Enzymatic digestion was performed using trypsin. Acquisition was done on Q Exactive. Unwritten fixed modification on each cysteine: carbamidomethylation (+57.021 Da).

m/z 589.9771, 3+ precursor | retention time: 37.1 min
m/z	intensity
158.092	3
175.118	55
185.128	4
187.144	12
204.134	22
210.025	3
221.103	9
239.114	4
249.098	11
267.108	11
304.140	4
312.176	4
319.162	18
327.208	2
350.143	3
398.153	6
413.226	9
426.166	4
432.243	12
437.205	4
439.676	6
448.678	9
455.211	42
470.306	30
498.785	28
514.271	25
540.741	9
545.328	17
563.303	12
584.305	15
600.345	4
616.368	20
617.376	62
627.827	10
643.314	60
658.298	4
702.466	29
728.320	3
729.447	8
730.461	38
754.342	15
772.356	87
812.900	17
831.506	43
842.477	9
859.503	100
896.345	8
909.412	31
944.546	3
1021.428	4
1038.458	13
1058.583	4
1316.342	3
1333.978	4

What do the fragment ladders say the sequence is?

The precursor at m/z 589.9771 with charge 3+ has a neutral mass of 1766.909 Da.

y series, read from the C-terminus, beginning at water plus a proton (19.018):
y1 175.118: +156.100 = R
y2 312.176: +137.058 = H
y3 413.226: +101.050 = T
y4 514.271: +101.045 = T
y5 643.314: +129.043 = E
y6 772.356: +129.042 = E
y7 909.412: +137.056 = H
y8 1038.458: +129.046 = E
Difference between MH+ and the last y ion: 729.46 = residues left unassigned

b ions, from the N-terminus, starting at a proton (1.007):
b? 470.306: +469.299 = residues left unassigned
b? 617.376: +147.070 = F
b? 730.461: +113.085 = L/I
b? 859.503: +129.042 = E

Result: [469.299 Da]FLEHEETTHR, incomplete where a mass is shown. I and L are not distinguished.

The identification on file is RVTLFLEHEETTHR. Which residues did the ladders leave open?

469.299 = RVTL (calculated 469.301)
Its calculated mass is 1766.906 Da, and the precursor gives 1766.909.

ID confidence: confident
Matched peaks: 175.12 -> y1; 312.18 -> y2; 413.23 -> y3; 514.27 -> y4; 643.31 -> y5; 772.36 -> y6; 909.41 -> y7; 455.21 -> y7(2+); 1038.46 -> y8; 470.31 -> b4; 617.38 -> b5; 730.46 -> b6; 859.50 -> b7; 498.79 -> b8(2+); 563.30 -> b9(2+); 627.83 -> b10(2+); 158.09 -> y1-17; 754.34 -> y6-18; 1021.43 -> y8-17; 600.35 -> b5-17; 842.48 -> b7-17; 702.47 -> a6; 831.51 -> a7; 584.31 -> p-17(3+); 221.10 -> internal-TH-18; 239.11 -> internal-TH; 249.10 -> internal-EH-18; 267.11 -> internal-EH